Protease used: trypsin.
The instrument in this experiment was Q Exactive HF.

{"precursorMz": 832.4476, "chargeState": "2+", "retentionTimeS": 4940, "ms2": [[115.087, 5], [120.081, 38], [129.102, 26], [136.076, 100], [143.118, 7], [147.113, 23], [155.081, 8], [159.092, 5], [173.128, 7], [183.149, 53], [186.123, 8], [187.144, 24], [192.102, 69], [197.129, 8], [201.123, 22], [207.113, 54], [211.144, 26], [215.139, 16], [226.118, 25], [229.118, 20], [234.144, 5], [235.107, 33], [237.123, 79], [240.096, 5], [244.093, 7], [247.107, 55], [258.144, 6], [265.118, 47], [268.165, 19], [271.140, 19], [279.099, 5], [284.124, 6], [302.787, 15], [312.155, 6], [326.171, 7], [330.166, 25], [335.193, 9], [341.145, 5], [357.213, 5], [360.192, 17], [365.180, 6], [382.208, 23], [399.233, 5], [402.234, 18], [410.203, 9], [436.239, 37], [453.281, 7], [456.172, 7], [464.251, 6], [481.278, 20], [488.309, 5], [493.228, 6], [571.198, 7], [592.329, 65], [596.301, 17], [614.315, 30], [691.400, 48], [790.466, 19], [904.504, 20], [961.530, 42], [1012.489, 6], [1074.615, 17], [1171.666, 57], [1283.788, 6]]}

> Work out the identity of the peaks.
{"147.113": "y1", "335.193": "y3", "436.239": "y4", "592.329": "y6", "691.400": "y7", "790.466": "y8", "904.504": "y9", "961.530": "y10", "1074.615": "y11", "1171.666": "y12", "265.118": "b2", "493.228": "b4", "129.102": "y1-H2O", "247.107": "b2-H2O", "360.192": "b3-H2O", "237.123": "a2", "173.128": "int VT-CO", "183.149": "int PL-CO", "187.144": "int TL-CO", "197.129": "int TL-H2O", "201.123": "int VT", "211.144": "int PL", "215.139": "int TL", "229.118": "int LD", "258.144": "int GVT", "268.165": "int PLG", "271.140": "int GNV", "312.155": "int TLD-H2O", "326.171": "int LDP", "330.166": "int TLD", "357.213": "int VGVT", "382.208": "int PLGN", "481.278": "int PLGNV", "136.076": "imm. Y"}

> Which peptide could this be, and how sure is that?
YTLDPLGNVVGVTSTK
Match probability: 0.99

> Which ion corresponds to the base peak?
m/z 136.076 is labelled imm. Y, which refers to the immonium ion of tyrosine.

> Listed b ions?
b2 and b4.

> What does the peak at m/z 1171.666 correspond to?
The peak at m/z 1171.666 comes from y12, that is, the last 12 residues (PLGNVVGVTSTK), charge 1+.

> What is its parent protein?
ATP-dependent 6-phosphofructokinase subunit beta (PFK2, P16862), residues 129 to 144.